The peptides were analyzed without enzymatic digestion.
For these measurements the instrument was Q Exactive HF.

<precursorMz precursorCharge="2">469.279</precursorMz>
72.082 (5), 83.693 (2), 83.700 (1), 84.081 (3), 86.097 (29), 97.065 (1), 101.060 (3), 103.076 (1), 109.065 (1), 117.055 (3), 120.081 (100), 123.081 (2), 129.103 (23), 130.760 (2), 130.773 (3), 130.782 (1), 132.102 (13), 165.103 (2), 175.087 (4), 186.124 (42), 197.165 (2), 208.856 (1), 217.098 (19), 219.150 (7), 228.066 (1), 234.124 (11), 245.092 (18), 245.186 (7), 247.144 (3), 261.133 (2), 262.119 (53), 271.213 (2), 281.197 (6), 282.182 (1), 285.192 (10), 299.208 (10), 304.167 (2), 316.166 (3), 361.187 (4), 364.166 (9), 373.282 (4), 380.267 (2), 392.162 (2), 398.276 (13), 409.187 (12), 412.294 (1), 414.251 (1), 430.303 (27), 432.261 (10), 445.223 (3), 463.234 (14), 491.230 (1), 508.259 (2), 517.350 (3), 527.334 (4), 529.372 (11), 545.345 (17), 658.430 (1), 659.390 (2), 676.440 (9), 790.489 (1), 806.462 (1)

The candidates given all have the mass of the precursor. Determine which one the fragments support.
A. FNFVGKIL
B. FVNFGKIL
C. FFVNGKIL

(A)

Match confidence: very likely
Other possibilities: FNFVGKLL (long shot)
Peak annotations for the first candidate:
72.082 Imm-V
84.081 Imm-K-NH3
86.097 Imm-L/I
120.081 Imm-F
132.102 y1
186.124 internal GK
219.150 internal FV-CO
234.124 a2
245.092 b2-NH3
245.186 y2
247.144 internal FV
262.119 b2
285.192 internal VGK
299.208 internal GKI
304.167 internal FVG
361.187 internal NFV
373.282 y3
392.162 b3-NH3
398.276 internal VGKI
409.187 b3
412.294 y4-H2O
430.303 y4
432.261 internal FVGK
491.230 b4-NH3
508.259 b4
529.372 y5
676.440 y6
790.489 y7
806.462 b7